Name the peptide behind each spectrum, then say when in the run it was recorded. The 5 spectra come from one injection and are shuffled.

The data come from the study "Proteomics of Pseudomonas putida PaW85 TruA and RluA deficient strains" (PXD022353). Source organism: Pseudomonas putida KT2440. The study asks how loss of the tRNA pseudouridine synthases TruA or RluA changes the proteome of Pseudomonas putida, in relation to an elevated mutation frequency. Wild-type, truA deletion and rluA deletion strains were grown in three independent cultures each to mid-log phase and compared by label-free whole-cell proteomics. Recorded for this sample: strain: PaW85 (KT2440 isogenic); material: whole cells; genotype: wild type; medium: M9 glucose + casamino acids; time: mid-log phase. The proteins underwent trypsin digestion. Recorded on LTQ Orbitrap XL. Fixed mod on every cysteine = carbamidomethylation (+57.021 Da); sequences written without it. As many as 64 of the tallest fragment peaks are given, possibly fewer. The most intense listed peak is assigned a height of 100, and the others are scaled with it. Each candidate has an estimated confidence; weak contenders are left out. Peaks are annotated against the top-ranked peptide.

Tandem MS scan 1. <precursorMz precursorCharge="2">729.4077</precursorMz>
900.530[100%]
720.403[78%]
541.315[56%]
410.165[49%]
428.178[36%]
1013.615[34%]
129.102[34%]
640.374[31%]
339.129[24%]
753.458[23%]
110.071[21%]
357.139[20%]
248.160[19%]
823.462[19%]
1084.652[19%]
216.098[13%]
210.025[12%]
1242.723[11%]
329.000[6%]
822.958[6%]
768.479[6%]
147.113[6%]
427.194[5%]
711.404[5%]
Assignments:
m/z 147.113: y1 +K
m/z 248.160: y2 +T
m/z 541.315: y5 +GHV
m/z 640.374: y6 +V
m/z 753.458: y7 +L
m/z 900.530: y8 +F
m/z 1013.615: y9 +I
m/z 1084.652: y10 +A
m/z 1242.723: y12 +GT
m/z 216.098: b2 +QS
m/z 129.102: y1-H2O
m/z 357.139: b4-NH3
m/z 427.194: b5-H2O
m/z 428.178: b5-NH3
m/z 720.403: p-H2O++
m/z 110.071: imm H
Rank 1: QSGTAIFLVGHVTK
Conf.: very high, 99%
RT: 125.3 min

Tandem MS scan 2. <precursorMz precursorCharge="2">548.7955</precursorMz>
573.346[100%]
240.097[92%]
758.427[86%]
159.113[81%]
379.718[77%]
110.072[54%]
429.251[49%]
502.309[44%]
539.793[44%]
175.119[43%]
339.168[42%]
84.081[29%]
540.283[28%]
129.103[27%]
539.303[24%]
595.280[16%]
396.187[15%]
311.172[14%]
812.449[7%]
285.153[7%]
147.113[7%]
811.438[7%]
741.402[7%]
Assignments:
m/z 175.119: y1 +R
m/z 502.309: y4 +AQK
m/z 573.346: y5 +A
m/z 758.427: y7 +GQ
m/z 379.718: y7++
m/z 429.251: y8++ +V
m/z 240.097: b2 +[Gln->pyro-Glu]-QQ
m/z 339.168: b3 +V
m/z 396.187: b4 +G
m/z 595.280: b6 +QA
m/z 741.402: y7-NH3
m/z 311.172: a3
m/z 539.793: p-H2O++
m/z 540.283: p-NH3++
m/z 285.153: int. QVG
m/z 84.081: imm K-NH3
Rank 1: [Gln->pyro-Glu]-QQVGQAAQKR
Conf.: very high, 99%
RT: 32.7 min

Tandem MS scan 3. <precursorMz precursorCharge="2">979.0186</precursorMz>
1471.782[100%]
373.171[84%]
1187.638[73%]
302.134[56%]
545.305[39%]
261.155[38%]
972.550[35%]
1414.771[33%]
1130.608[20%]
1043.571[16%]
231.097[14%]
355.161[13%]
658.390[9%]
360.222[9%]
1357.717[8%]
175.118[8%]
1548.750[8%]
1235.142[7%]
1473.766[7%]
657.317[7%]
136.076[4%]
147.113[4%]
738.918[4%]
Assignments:
m/z 147.113: y1 +K
m/z 261.155: y3 +GG
m/z 360.222: y4 +V
m/z 545.305: y7 +GGA
m/z 658.390: y8 +L
m/z 972.550: y12
m/z 1043.571: y13 +A
m/z 1130.608: y14 +S
m/z 1187.638: y15 +G
m/z 1357.717: y17 +GL
m/z 1414.771: y18 +G
m/z 1471.782: y19 +G
m/z 231.097: b2 +TE
m/z 302.134: b3 +A
m/z 373.171: b4 +A
m/z 657.317: b8
m/z 355.161: b4-H2O
Rank 1: TEAAIGGGLGSAGGSLLGGAVGGK
Conf.: very high, 99%
RT: 160.2 min

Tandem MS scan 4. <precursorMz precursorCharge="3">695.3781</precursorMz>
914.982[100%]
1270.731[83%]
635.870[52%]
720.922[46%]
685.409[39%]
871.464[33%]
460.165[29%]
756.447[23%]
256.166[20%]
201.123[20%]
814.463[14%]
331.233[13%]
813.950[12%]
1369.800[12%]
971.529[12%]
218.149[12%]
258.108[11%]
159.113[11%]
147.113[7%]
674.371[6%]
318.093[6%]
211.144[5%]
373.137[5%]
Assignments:
m/z 147.113: y1 +K
m/z 218.149: y2 +A
m/z 331.233: y3 +L
m/z 674.371: y6 +LDD
m/z 1270.731: y12
m/z 635.870: y12++
m/z 1369.800: y13 +V
m/z 685.409: y13++
m/z 720.922: y14++ +A
m/z 756.447: y15++ +A
m/z 813.950: y16++ +D
m/z 871.464: y17++ +D
m/z 914.982: y18++ +S
m/z 971.529: y19++ +L
m/z 256.166: b3 +AAL
m/z 201.123: y2-NH3
m/z 258.108: int. DAA
m/z 318.093: int. SDD
m/z 373.137: int. DDAA
Rank 1: AALSDDAAVGGLQLKLDDLAK
Conf.: very high, 99%
RT: 180.6 min

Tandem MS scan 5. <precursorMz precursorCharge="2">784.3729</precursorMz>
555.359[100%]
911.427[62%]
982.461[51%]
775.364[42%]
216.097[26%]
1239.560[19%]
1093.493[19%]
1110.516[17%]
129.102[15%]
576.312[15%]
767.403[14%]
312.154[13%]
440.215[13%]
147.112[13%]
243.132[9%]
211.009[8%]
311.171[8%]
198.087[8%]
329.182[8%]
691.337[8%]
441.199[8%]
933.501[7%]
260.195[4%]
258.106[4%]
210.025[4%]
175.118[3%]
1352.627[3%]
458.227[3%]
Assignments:
m/z 147.112: y1 +K
m/z 260.195: y2 +L
m/z 576.312: y5 +MNA
m/z 691.337: y6 +D
m/z 911.427: y8 +GY
m/z 982.461: y9 +A
m/z 1110.516: y10 +Q
m/z 1239.560: y11 +E
m/z 1352.627: y12 +L
m/z 216.097: b2 +QS
m/z 329.182: b3 +L
m/z 458.227: b4 +E
m/z 129.102: y1-H2O
m/z 1093.493: y10-NH3
m/z 198.087: b2-H2O
m/z 311.171: b3-H2O
m/z 312.154: b3-NH3
m/z 440.215: b4-H2O
m/z 441.199: b4-NH3
m/z 775.364: p-H2O++
m/z 243.132: int. LE
m/z 258.106: int. EQ
Rank 1: QSLEQAGYDMNALK
Conf.: high, 95%
Lower-ranked matches: QSLEQAGYDMNAIK (very low, 5%)
RT: 128.5 min